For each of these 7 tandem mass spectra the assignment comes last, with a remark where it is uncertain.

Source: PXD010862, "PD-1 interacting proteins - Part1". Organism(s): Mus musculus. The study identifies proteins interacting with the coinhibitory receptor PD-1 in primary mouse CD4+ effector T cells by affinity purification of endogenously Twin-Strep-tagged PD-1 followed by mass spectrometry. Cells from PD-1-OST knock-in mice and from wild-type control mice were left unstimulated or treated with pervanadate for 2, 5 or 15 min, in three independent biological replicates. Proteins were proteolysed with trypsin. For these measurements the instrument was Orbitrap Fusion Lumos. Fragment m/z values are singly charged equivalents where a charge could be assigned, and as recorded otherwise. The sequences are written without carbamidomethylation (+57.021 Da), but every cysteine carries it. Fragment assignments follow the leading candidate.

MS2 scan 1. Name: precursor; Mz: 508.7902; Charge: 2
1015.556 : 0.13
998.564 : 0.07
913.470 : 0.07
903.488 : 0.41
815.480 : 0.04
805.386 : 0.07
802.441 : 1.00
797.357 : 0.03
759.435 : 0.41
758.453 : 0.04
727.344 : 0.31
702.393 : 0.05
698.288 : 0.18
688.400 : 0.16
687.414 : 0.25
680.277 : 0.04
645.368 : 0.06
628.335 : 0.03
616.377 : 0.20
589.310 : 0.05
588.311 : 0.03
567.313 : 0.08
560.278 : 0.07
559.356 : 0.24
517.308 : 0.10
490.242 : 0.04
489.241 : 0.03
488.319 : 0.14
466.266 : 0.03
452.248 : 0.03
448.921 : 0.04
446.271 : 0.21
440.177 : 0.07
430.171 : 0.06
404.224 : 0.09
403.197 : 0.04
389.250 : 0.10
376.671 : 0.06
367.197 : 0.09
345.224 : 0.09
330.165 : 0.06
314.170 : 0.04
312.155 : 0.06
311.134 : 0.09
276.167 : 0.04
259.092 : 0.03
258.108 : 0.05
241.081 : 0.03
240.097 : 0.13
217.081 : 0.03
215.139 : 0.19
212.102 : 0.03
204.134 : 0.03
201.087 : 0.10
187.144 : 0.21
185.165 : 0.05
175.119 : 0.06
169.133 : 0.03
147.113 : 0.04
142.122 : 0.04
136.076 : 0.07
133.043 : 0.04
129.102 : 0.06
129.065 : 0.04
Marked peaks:
175.119,y1 +R
276.167,y2 +T
389.250,y3 +L
488.319,y4 +V
616.377,y5 +Q
687.414,y6 +A
802.441,y7 +D
903.488,y8 +T
452.248,y8++
215.139,b2 +LT
330.165,b3 +D
628.335,b6 +AQV
312.155,b3-H2O
187.144,a2
217.081,int TD
Possible identities:
1. LTDAQVLTR (confidence 0.99)
Modifications: none
Calculated monoisotopic mass: 1015.5662 Da
Error: -0.4 ppm
Matched intensity: 42%
Protein's organism: Mus musculus
Precursor neutral mass: 1015.566 Da

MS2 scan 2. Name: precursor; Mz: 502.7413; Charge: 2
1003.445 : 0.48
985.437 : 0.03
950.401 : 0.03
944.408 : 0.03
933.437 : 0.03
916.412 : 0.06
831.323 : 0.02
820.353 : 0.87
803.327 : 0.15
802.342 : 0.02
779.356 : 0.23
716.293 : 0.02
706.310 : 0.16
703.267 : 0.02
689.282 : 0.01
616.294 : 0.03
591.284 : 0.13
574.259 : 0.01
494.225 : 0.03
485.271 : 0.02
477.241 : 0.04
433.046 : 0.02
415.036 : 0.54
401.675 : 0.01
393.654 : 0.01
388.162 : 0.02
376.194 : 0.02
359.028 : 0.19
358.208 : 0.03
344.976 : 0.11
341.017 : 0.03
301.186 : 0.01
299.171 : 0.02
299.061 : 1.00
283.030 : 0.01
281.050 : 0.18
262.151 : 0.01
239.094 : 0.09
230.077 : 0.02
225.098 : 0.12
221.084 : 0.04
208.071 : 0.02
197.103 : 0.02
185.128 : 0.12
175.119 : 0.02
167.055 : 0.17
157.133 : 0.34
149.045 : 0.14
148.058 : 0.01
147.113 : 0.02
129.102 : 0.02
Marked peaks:
175.119,y1 +R
262.151,y2 +S
376.194,y3 +N
477.241,y4 +T
591.284,y5 +N
706.310,y6 +D
820.353,y7 +N
933.437,y8 +I
185.128,b2 +AI
299.171,b3 +N
574.259,y5-NH3
689.282,y6-NH3
802.342,y7-H2O
803.327,y7-NH3
401.675,y7-H2O++
916.412,y8-NH3
157.133,a2
494.225,precursor-NH3++
Possible identities:
1. AINDNTNSR (confidence 0.99)
Modifications: none
Calculated monoisotopic mass: 1003.4683 Da
Error: -0.2 ppm
Matched intensity: 36%
Protein's organism: Mus musculus
Precursor neutral mass: 1003.468 Da

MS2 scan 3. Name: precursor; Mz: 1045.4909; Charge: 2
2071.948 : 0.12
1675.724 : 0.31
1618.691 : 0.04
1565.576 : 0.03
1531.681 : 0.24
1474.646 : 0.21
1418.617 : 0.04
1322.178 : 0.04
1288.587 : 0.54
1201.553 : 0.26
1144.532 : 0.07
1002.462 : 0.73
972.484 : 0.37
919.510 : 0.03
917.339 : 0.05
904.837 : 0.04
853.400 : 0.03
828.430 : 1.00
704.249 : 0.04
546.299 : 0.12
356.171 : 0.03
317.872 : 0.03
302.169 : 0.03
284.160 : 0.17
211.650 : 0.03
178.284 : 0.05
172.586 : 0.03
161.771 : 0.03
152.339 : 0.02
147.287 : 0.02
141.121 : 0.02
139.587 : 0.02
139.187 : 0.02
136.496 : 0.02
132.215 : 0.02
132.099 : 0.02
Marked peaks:
546.299,y6
828.430,y10
972.484,y12 +GS
1144.532,y14 +GD
1201.553,y15 +G
1288.587,y16 +S
1474.646,y18 +GE
1531.681,y19 +G
1618.691,y20 +S
1675.724,y21 +G
302.169,b3 +LST
284.160,b3-H2O
Possible identities:
1. LSTLGSGGESGGDGSPGGAGATAAR (confidence 0.90)
Modifications: none
Calculated monoisotopic mass: 2088.9672 Da
Error: +0.0 ppm
Matched intensity: 69%
Protein's organism: Mus musculus
Precursor neutral mass: 2088.967 Da

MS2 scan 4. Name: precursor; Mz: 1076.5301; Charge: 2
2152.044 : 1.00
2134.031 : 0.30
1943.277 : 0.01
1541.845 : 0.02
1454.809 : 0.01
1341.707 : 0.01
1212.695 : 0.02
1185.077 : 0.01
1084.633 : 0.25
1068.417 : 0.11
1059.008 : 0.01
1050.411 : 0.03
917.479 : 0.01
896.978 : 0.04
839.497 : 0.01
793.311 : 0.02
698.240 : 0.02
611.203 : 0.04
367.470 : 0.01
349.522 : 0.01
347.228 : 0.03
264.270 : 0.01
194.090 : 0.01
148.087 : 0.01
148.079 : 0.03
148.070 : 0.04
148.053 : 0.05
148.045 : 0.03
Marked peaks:
347.228,y3 +SLK
1084.633,y10
1212.695,y11 +Q
1454.809,y13 +LE
1541.845,y14 +S
896.978,y17++ +GGH
611.203,b6
698.240,b7 +S
1068.417,b10 +LEQ
793.311,b8-H2O
1050.411,b10-H2O
2152.044,precursor
Possible identities:
1. EDDGGHSLEQPGQQTLISLK (confidence 0.90)
Modifications: none
Calculated monoisotopic mass: 2151.0444 Da
Error: +0.6 ppm
Matched intensity: 74%
Protein's organism: Mus musculus
Precursor neutral mass: 2151.046 Da

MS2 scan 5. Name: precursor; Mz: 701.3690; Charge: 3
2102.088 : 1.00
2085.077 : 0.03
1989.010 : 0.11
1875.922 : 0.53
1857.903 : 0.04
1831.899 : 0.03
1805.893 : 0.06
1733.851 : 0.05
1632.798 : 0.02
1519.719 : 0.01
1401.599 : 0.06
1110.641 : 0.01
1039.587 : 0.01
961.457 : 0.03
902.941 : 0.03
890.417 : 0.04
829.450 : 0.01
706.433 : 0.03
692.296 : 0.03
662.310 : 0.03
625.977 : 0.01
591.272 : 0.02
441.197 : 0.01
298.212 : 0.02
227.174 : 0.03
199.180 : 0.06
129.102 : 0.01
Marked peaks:
1733.851,y14
902.941,y15++ +A
1875.922,y16 +A
625.977,y16+++
1989.010,y17 +L
227.174,b2 +LL
298.212,b3 +A
1857.903,y16-H2O
199.180,a2
2102.088,precursor
Possible identities:
1. LLAALLQTRSWWSGCPSR (confidence 0.60)
Precursor neutral mass: 2101.085 Da

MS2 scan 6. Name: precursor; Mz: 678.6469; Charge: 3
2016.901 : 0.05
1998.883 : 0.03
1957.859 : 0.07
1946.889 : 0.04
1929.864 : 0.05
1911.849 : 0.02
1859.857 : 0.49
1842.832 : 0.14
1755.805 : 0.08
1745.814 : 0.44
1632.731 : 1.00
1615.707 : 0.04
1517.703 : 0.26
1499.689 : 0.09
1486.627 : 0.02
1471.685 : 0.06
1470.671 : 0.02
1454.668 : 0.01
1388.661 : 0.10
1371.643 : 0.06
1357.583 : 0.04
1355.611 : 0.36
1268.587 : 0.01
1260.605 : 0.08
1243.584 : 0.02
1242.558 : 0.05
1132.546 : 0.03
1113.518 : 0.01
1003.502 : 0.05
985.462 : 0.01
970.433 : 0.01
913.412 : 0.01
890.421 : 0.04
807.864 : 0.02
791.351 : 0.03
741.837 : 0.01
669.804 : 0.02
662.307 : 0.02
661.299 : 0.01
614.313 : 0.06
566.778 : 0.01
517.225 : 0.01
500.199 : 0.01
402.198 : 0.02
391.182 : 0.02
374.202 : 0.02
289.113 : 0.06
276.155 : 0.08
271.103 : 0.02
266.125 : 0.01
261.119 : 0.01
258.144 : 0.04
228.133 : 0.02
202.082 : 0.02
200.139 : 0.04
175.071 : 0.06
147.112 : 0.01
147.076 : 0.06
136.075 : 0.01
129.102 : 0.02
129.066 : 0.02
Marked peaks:
147.112,y1 +K
276.155,y2 +E
391.182,y3 +D
662.307,y5 +RD
791.351,y6 +E
890.421,y7 +V
1003.502,y8 +L
1132.546,y9 +E
566.778,y9++
1260.605,y10 +Q
1388.661,y11 +Q
1517.703,y12 +E
1632.731,y13 +D
1745.814,y14 +L
1859.857,y15 +N
1946.889,y16 +S
175.071,b2 +SS
289.113,b3 +N
402.198,b4 +L
517.225,b5 +D
1243.584,b11
129.102,y1-H2O
258.144,y2-H2O
1371.643,y11-NH3
1499.689,y12-H2O
1615.707,y13-NH3
807.864,y13-H2O++
1842.832,y15-NH3
1929.864,y16-NH3
271.103,b3-H2O
500.199,b5-NH3
147.076,a2
261.119,a3
374.202,a4
200.139,int NL-CO
202.082,int SN
228.133,int NL
Possible identities:
1. SSNLDEQQELVERDDEK (confidence 0.99)
Modifications: none
Calculated monoisotopic mass: 2032.9185 Da
Error: +0.2 ppm
Matched intensity: 78%
Precursor neutral mass: 2032.919 Da

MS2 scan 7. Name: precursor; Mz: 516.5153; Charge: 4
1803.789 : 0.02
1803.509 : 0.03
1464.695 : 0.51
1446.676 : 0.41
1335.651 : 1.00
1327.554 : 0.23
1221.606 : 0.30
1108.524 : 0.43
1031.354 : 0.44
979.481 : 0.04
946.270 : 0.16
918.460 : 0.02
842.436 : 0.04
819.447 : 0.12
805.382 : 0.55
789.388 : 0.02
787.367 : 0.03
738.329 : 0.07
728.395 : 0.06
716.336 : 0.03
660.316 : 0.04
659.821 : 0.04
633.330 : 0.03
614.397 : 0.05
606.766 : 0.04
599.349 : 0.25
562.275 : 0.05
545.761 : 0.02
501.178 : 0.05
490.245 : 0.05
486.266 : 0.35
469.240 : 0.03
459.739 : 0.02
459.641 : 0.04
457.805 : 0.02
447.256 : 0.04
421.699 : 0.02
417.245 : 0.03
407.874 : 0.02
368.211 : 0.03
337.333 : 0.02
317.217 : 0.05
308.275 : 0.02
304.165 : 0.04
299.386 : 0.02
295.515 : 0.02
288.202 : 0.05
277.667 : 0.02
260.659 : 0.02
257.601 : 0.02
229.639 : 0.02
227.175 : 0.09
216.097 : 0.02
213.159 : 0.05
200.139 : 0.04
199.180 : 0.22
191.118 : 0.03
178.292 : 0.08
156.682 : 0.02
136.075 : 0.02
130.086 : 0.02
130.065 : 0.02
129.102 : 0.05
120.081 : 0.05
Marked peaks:
317.217,y3 +GLK
368.211,y6++ +FRD
979.481,y8 +ED
490.245,y8++
1108.524,y9 +E
1221.606,y10 +I
407.874,y10+++
1335.651,y11 +N
1464.695,y12 +E
789.388,y13++ +I
200.139,b2 +KA
486.266,b5 +GTQ
599.349,b6 +I
728.395,b7 +E
842.436,b8 +N
129.102,y1-H2O
130.086,y1-NH3
545.761,y9-H2O++
659.821,y11-NH3++
1446.676,y12-H2O
120.081,b3-H2O++
469.240,b5-NH3
Possible identities:
1. KAGTQIENIEEDFRDGLK (confidence 0.99)
Modifications: none
Calculated monoisotopic mass: 2062.0331 Da
Error: -0.5 ppm
Matched intensity: 56%
Protein's organism: Mus musculus
Precursor neutral mass: 2062.032 Da